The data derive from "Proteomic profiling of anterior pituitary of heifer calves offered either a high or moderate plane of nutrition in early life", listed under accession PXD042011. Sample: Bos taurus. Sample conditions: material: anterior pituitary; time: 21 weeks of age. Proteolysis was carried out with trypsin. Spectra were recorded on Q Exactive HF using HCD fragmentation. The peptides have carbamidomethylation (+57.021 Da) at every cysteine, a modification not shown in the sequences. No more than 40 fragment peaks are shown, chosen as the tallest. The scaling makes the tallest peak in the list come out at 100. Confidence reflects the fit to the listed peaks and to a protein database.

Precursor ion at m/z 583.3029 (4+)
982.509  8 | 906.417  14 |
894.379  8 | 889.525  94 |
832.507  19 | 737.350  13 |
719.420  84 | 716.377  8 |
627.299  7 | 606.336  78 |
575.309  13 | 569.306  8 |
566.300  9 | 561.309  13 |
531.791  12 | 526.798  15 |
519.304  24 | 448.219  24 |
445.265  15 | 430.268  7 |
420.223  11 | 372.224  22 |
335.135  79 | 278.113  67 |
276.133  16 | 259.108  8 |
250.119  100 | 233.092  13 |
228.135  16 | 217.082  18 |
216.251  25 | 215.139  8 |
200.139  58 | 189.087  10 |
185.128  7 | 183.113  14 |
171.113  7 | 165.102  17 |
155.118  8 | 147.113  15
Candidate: NLSEIENVHGFVSHSHISPVK - toss-up, 60%
What each peak is: y1 at 147.113; a2 at 200.139; b2 at 228.135; y4 at 430.268; y13^2 at 716.377